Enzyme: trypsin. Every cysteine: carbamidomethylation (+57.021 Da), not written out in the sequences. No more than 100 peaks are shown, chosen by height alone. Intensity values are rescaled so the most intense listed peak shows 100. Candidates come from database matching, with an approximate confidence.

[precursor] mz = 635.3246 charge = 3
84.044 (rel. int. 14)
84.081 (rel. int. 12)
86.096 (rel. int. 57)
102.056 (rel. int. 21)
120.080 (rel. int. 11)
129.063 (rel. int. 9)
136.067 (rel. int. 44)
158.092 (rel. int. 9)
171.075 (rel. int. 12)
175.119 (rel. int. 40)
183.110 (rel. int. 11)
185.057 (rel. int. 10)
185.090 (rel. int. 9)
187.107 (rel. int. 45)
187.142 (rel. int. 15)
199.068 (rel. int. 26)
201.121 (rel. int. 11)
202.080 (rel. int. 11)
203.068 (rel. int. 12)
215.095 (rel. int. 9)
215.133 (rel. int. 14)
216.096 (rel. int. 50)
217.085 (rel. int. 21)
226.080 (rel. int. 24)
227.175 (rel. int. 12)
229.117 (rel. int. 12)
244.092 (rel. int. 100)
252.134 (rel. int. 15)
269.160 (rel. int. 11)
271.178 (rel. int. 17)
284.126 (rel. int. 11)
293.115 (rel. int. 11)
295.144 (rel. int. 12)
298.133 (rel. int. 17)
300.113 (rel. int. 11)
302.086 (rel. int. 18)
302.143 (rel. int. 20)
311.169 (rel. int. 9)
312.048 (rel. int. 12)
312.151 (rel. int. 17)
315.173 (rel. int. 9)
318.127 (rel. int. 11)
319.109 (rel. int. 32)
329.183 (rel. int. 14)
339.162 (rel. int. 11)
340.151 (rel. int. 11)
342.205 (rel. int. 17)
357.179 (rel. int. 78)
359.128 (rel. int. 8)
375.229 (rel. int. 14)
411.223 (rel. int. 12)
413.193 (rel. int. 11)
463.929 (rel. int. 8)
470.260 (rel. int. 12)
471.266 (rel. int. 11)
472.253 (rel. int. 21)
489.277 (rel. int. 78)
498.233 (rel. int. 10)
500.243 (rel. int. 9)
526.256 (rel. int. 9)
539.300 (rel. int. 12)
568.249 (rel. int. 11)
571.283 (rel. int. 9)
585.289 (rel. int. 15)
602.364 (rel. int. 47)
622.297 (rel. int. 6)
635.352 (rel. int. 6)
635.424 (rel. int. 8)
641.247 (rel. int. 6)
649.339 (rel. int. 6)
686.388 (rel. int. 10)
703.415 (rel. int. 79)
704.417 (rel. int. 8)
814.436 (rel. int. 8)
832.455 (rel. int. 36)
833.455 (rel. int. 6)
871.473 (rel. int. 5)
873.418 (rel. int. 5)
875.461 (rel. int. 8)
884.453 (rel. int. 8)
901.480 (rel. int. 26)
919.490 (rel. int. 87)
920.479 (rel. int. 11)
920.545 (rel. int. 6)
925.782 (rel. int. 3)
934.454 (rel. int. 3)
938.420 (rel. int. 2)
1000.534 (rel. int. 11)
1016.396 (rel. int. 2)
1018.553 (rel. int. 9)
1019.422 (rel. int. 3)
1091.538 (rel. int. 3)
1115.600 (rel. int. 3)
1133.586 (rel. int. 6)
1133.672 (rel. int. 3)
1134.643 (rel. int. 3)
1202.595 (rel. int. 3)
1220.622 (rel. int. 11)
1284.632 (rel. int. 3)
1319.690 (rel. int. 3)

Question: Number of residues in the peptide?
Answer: 17 residues long.

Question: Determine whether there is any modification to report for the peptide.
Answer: No, there is none to report.

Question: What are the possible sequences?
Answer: NELLDVSDVSETINSIR
Estimated probability: 0.99

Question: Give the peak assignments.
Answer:
  84.044 immonium E-H2O
  86.096 immonium L/I
  102.056 immonium E
  158.092 y1-NH3+
  175.119 y1+
  183.110 int SI-H2O
  185.057 int SD-H2O
  187.107 int VS
  199.068 int SE-H2O
  201.121 int SI
  202.080 int NS
  203.068 int SD
  216.096 a2+
  217.085 int SE
  226.080 b2-H2O+
  227.175 int LL
  229.117 int LD
  244.092 b2+
  271.178 y2-NH3+
  318.127 int SET
  329.183 a3+
  339.162 b3-H2O+
  340.151 b3-NH3+
  342.205 int LLD
  357.179 b3+
  375.229 y3+
  470.260 b4+
  471.266 y4-H2O+
  472.253 y4-NH3+
  489.277 y4+
  568.249 b5-NH3+
  585.289 b5+
  602.364 y5+
  686.388 y6-NH3+
  703.415 y6+
  704.417 y6+ 13C
  814.436 y7-H2O+
  832.455 y7+
  833.455 y7+ 13C
  901.480 y8-H2O+
  919.490 y8+
  920.479 y8+ 13C
  1000.534 y9-H2O+
  1018.553 y9+
  1115.600 y10-H2O+
  1133.586 y10+
  1202.595 y11-H2O+
  1220.622 y11+
  1284.632 b12-H2O+
  1319.690 y12+

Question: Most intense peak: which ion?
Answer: At m/z 244.092: b2+, corresponding to the first 2 residues (NE), charge 1+.

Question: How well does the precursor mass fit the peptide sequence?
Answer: -0.8 ppm, based on a calculated m/z of 635.3251.

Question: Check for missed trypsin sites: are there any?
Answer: None present.